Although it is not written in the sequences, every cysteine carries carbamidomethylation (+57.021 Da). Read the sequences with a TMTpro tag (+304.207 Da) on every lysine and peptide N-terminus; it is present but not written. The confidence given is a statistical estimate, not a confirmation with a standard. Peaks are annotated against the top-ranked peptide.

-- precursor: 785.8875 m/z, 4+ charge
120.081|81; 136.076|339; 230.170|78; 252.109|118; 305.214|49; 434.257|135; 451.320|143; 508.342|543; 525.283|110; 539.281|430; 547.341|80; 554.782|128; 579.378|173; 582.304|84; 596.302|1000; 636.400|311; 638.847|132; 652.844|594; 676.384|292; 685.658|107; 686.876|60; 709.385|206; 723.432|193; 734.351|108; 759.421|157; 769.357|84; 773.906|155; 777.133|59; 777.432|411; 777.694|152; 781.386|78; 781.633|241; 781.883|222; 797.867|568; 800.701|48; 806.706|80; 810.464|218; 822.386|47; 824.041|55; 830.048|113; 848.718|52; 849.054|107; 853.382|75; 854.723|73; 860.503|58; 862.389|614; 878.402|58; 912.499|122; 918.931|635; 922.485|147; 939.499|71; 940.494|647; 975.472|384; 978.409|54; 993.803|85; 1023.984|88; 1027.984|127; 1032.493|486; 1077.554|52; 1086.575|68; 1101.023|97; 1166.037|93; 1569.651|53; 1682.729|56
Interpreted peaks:
* 451.320 = y1+ +K
* 508.342 = y2+ +G
* 579.378 = y3+ +A
* 636.400 = y4+ +G
* 723.432 = y5+ +S
* 810.464 = y6+ +S
* 939.499 = y7+ +E
* 1086.575 = y8+ +F
* 769.357 = y12++
* 797.867 = y13++ +G
* 862.389 = y14++ +E
* 918.931 = y15++ +L
* 975.472 = y16++ +L
* 1032.493 = y17++ +N
* 1101.023 = y18++ +H
* 734.351 = y18+++
* 822.386 = y20+++ +TY
* 434.257 = b1+ +E
* 547.341 = b2+ +I
* 676.384 = b3+ +E
* 777.432 = b4+ +T
* 940.494 = b5+ +Y
* 1077.554 = b6+ +H
* 539.281 = b6++
* 596.302 = b7++ +N
* 652.844 = b8++ +L
* 709.385 = b9++ +L
* 773.906 = b10++ +E
* 1027.984 = b15++
* 1166.037 = b17++ +FE
* 853.382 = y14-H2O++
* 1023.984 = y17-NH3++
* 759.421 = b4-H2O+
* 922.485 = b5-H2O+
* 912.499 = a5+
* 781.386 = precursor-H2O++++
* 781.633 = precursor-NH3++++
* 252.109 = HN internal
* 120.081 = Imm-F
* 136.076 = Imm-Y
* 305.214 = whole tag
* 781.883 = precursor-NH3++++ M+1
Best hit: EIETYHNLLEGGQEDFESSGAGK with a sodium ion in place of a proton (+21.982 Da) (unlocalised) (strong, 90%)
Neutral mass: 3139.521 Da

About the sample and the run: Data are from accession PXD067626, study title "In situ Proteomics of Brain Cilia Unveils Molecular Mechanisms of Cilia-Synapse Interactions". Derived from Mus musculus. The peptides result from digestion with trypsin. Spectra were acquired by HCD fragmentation.